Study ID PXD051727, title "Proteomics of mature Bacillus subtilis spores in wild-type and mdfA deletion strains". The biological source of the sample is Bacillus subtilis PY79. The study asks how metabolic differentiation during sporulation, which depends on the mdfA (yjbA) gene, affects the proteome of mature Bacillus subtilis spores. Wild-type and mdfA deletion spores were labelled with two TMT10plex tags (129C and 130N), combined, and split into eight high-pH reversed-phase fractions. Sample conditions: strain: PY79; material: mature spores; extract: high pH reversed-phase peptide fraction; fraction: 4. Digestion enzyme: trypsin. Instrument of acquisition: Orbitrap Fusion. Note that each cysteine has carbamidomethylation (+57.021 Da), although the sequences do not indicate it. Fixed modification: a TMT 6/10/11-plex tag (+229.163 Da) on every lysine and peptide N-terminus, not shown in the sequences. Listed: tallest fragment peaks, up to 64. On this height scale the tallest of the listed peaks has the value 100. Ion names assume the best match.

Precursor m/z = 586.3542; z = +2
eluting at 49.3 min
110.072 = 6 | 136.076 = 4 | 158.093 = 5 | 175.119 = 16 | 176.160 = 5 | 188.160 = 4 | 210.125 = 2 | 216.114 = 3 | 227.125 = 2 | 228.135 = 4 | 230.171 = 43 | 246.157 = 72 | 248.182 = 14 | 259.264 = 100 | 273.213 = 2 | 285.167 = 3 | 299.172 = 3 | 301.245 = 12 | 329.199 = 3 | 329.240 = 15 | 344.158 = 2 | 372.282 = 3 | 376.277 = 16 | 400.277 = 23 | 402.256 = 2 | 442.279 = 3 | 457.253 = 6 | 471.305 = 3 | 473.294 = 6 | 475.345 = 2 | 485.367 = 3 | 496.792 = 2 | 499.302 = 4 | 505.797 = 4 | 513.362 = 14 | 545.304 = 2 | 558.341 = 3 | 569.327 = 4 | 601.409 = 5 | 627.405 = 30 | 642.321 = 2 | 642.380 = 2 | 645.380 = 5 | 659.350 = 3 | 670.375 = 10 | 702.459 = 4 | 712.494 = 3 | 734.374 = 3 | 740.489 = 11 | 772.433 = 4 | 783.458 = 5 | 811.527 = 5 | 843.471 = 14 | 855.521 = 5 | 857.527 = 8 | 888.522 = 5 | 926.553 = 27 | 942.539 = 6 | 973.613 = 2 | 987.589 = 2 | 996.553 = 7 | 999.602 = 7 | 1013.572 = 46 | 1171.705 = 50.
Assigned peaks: y1-NH3 158.093, y1 175.119, whole tag 230.171, y2 246.157, internal AIN 299.172, a1 301.245, b1 329.240, y3-NH3 344.158, a2 372.282, b2 400.277, a3 485.367, b3 513.362, y5 545.304, b4 627.405, y6-NH3 642.321, y6 659.350, a5 712.494, b5 740.489, y7 772.433, b6 811.527, y8 843.471, b7 926.553, prec 1171.705
Possible sequences:
* VAINLADAR, probability 99%
Modified residues: only the fixed ones; Formula: C48[13C]4H91N14[15N]O15; Calculated monoisotopic mass: 1170.6924 Da; Mass error: +1.3 ppm; Explained intensity: 52%; Backbone bonds with an ion: 8 of 8; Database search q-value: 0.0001; Taxon: Bacillus subtilis; Stretches of unproven order: none